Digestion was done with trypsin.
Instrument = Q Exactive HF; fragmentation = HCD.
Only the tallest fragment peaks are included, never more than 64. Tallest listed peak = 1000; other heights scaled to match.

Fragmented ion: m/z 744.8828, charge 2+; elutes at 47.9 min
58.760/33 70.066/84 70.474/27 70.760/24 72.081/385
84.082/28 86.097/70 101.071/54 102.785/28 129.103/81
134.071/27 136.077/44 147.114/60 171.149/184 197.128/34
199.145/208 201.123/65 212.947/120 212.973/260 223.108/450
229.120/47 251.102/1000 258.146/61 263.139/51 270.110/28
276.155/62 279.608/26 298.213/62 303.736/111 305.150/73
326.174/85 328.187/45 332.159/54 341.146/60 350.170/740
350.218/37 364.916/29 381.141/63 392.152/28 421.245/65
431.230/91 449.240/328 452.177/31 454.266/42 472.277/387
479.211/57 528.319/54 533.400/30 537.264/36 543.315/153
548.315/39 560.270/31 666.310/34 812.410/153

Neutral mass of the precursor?
Evaluating 2 × (m/z − 1.00728) gives 1487.751 Da.

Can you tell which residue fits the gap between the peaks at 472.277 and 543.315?
The residue matching the gap of 71.038 is alanine (A), residue mass 71.037.

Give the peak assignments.
- imm P, 70.066
- imm V, 72.081
- imm K-NH3, 84.082
- y_1-H2O, 129.103
- imm Y, 136.077
- y_1, 147.114
- internal-VV-CO, 171.149
- internal-PV, 197.128
- internal-VV, 199.145
- internal-VE-CO, 201.123
- a_2, 223.108
- internal-VE, 229.120
- b_2, 251.102
- y_2-H2O, 258.146
- internal-YV, 263.139
- internal-PGD, 270.110
- y_2, 276.155
- internal-VVV, 298.213
- internal-VEP, 326.174
- internal-VVE, 328.187
- b_3-H2O, 332.159
- internal-PGDA, 341.146
- b_3, 350.170
- a_4, 421.245
- b_4-H2O, 431.230
- b_4, 449.240
- y_4-H2O, 454.266
- y_4, 472.277
- internal-PGDAPV, 537.264
- y_5, 543.315
- b_5, 548.315
- y_8, 812.410

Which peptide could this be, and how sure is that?
SYVVVEPGDAPVEK
Chance of being right: 0.99

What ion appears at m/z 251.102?
At m/z 251.102: b_2, corresponding to the first 2 residues (SY), charge 1+.